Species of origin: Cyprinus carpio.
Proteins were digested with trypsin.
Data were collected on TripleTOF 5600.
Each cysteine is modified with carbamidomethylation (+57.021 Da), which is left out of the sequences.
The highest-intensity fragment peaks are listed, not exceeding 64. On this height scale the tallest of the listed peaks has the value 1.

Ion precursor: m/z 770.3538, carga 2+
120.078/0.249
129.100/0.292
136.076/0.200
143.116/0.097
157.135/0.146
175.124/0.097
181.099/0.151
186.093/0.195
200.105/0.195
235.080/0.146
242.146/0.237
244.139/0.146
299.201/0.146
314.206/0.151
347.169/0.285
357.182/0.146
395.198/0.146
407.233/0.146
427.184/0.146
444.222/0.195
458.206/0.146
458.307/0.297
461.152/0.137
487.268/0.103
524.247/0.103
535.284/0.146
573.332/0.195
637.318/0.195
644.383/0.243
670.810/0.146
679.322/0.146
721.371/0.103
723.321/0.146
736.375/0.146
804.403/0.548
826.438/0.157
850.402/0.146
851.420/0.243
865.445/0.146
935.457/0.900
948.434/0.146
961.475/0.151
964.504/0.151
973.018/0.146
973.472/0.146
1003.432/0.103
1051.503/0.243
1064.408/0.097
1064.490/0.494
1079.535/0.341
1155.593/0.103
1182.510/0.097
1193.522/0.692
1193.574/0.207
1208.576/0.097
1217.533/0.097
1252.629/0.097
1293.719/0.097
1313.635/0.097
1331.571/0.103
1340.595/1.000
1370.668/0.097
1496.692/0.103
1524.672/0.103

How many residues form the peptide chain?
It has 13 residues.

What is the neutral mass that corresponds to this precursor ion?
1538.693 Da, from (m/z − 1.00728) × 2.

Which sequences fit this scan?
AQFEEMCADVLAR
How sure: almost certain, 99%

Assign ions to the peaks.
ion	m/z
y4	458.307
y5 +D	573.332
y6 +A	644.383
y7 +C	804.403
y8 +M	935.457
y9 +E	1064.490
y10 +E	1193.522
y11 +F	1340.595
y11++	670.810
b2 +AQ	200.105
b3 +F	347.169
b4-H2O	458.206
imm(F)	120.078

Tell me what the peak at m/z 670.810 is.
m/z 670.810 is assigned as y11++, that is, the last 11 residues (FEEMCADVLAR), charge 2+.

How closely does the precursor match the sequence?
Calculation gives m/z 770.3502, hence an error of +4.7 ppm.